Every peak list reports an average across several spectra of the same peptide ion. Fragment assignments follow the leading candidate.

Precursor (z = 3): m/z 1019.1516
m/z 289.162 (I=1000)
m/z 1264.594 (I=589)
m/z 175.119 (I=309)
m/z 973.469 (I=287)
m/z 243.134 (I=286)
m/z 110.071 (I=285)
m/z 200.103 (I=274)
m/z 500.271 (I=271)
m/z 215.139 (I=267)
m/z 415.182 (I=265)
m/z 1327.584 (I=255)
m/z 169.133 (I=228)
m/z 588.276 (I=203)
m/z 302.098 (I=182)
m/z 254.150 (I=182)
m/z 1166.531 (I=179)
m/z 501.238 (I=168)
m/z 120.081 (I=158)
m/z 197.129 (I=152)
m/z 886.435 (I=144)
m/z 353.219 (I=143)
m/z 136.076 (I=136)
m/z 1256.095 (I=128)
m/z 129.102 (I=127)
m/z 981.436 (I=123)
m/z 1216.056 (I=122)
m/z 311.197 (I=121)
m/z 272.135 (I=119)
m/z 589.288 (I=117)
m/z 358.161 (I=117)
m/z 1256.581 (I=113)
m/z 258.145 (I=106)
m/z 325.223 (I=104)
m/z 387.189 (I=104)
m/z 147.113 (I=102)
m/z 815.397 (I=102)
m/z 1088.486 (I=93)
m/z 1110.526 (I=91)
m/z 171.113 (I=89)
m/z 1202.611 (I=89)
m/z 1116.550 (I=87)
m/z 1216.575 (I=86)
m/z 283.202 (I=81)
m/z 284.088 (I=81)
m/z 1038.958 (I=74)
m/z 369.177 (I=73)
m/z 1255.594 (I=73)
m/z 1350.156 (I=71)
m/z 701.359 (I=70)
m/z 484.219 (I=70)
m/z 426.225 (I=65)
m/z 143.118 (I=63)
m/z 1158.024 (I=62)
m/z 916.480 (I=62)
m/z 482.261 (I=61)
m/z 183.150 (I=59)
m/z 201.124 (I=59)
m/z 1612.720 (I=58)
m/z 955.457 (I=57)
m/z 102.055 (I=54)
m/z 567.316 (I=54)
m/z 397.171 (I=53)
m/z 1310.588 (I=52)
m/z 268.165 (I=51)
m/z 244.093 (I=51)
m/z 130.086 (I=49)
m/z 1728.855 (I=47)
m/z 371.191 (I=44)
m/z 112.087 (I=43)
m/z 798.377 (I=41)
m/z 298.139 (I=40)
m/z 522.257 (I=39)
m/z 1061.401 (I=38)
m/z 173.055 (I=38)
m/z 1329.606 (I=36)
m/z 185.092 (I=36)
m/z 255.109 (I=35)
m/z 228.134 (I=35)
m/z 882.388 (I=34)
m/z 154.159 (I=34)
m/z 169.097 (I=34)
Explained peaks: immonium E (102.055), immonium H (110.071), immonium R-NH3 (112.087), int(GL-CO) (143.118), int(PV-CO) (169.133), int(GL) (171.113), int(DG) (173.055), y1+ (175.119), int(SP) (185.092), int(PV) (197.129), int(IS) (201.124), a2+ (215.139), int(NI) (228.134), b2+ (243.134), int(PVG) (254.150), int(GLP) (268.165), y2-NH3+ (272.135), int(EDG-H2O) (284.088), y2+ (289.162), int(EDG) (302.098), int(PVGV) (353.219), b3+ (358.161), int(GVVD) (371.191), a4+ (387.189), b4-H2O+ (397.171), b4+ (415.182), y4-NH3+ (484.219), y4+ (501.238), int(PVGVVD) (567.316), y5+ (588.276), y5+ 13C (589.288), y6+ (701.359), y7-NH3+ (798.377), y7+ (815.397), y8+ (886.435), y9-H2O+ (955.457), y9+ (973.469), y18++ (981.436), y19++ (1038.958), y20++ (1088.486), y10+ (1110.526), y22-NH3++ (1158.024), y22++ (1166.531), y23++ (1216.056), y23++ 13C (1216.575), y24-H2O++ (1255.594), y24-NH3++ (1256.095), y24-NH3++ 13C (1256.581), y24++ (1264.594), y12+ (1327.584), y15+ (1612.720), b17+ (1728.855)
Call: LEDGLPVGVVDVVEGLDGC[Carbamidomethyl]HSANISPDNR and a sodium ion in place of a proton (+21.982 Da), position not fixed by the fragments
Posterior probability: 0.99
Protein: 6-phosphogluconolactonase (pgl, P52697)

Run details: The origin of the sample is Escherichia coli. Fragmentation method: HCD.